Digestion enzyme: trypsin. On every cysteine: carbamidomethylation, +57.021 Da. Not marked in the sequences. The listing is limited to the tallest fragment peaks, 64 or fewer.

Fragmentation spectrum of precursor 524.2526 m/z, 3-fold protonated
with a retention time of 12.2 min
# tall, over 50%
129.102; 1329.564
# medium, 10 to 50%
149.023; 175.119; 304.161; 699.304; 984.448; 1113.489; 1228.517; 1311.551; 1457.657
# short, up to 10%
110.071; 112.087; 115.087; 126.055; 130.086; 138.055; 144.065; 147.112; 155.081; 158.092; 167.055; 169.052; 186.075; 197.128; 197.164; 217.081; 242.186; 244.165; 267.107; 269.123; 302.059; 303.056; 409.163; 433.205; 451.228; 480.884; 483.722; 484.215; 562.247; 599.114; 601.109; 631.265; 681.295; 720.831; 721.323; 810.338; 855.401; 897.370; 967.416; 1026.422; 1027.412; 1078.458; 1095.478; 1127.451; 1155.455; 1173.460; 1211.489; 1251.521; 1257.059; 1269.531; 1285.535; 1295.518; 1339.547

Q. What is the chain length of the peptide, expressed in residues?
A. 12 residues long.

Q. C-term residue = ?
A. The residue is arginine (R).

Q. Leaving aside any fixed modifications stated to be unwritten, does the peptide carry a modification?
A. No, none to report.

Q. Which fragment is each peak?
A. 175.119 = y1 +R, 304.161 = y2 +E, 433.205 = y3 +E, 562.247 = y4 +E, 699.304 = y5 +H, 855.401 = y6 +R, 984.448 = y7 +E, 1113.489 = y8 +E, 1228.517 = y9 +D, 1329.564 = y10 +T, 1457.657 = y11 +K, 242.186 = b2 +LK, 158.092 = y1-NH3, 681.295 = y5-H2O, 967.416 = y7-NH3, 483.722 = y7-H2O++, 484.215 = y7-NH3++, 1095.478 = y8-H2O, 1211.489 = y9-NH3, 1311.551 = y10-H2O, 217.081 = int(TD), 267.107 = int(HE), 110.071 = Imm-H, 112.087 = Imm-R-NH3

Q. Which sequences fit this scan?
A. LKTDEERHEEER (99%)

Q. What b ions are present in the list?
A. b2.

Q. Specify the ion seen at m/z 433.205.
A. The identity of the m/z 433.205 peak is y3: the last 3 residues (EER), charge 1+.

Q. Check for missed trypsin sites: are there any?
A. Total missed: 2 (after K2 and R7).